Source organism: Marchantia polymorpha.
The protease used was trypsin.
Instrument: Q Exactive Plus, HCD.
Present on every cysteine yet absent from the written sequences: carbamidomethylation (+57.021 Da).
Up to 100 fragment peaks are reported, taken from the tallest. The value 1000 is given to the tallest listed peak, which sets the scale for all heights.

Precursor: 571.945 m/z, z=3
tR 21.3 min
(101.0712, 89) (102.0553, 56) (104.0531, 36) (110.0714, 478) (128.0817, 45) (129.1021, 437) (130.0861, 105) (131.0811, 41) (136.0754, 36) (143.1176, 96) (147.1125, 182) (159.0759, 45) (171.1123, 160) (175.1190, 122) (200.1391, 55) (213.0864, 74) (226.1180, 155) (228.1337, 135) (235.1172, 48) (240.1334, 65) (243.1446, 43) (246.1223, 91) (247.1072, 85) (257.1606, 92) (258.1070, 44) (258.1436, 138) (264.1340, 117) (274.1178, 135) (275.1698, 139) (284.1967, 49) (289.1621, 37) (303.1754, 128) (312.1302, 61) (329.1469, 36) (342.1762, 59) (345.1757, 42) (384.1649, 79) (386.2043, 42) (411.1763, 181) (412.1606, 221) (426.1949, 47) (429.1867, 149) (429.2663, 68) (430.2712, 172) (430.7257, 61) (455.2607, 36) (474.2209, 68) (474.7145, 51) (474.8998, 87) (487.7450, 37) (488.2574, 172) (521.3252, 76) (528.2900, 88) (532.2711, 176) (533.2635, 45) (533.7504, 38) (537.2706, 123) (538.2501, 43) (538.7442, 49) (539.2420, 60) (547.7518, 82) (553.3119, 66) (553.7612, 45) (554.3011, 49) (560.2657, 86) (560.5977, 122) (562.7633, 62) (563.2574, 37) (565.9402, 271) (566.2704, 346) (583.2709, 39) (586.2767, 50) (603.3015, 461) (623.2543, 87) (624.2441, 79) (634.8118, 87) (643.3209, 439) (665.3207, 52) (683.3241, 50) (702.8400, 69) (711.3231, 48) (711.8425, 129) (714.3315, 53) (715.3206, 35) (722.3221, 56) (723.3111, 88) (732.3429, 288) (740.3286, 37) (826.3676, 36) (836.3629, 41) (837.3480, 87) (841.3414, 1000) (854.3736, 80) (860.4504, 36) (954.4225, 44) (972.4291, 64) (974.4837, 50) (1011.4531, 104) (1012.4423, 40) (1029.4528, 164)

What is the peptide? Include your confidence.
QYHPDVNKEAGAEQK (0.99)

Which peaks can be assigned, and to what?
* 110.0714 = imm(H)
* 603.3015 = y6
* 643.3209 = y12++
* 129.1021 = y1-H2O
* 566.2704 = prec-NH3+++
* 732.3429 = y7
* 565.9402 = prec-H2O+++
* 412.1606 = b3-NH3
* 147.1125 = y1
* 411.1763 = b3-H2O
* 532.2711 = y5
* 429.1867 = b3
* 275.1698 = y2
* 258.1436 = y2-NH3
* 274.1178 = b2-H2O
* 711.8425 = y13++
* 537.2706 = y10++
* 264.1340 = a2
* 130.0861 = y1-NH3
* 257.1606 = y2-H2O
* 101.0712 = a1
* 723.3111 = b6-NH3
* 474.8998 = y13+++
* 837.3480 = b7-NH3
* 623.2543 = b5-H2O
* 634.8118 = y12-NH3++
* 547.7518 = b9-NH3++
* 854.3736 = b7
* 624.2441 = b5-NH3
* 213.0864 = int PD
* 702.8400 = y13-H2O++
* 312.1302 = b5-H2O++
* 430.7257 = y8++
* 102.0553 = imm(E)
* 722.3221 = b6-H2O
* 714.3315 = y7-H2O
* 586.2767 = y6-NH3
* 974.4837 = y9
* 711.3231 = b13-H2O++
* 235.1172 = int HP
* 426.1949 = int PDVN
* 258.1070 = int EQ
* 243.1446 = int NK
* 386.2043 = y3-H2O
* 836.3629 = b7-H2O
* 583.2709 = b10-NH3++
* 487.7450 = y9++
* 740.3286 = b6
* 136.0754 = imm(Y)
* 860.4504 = y8
* 715.3206 = y7-NH3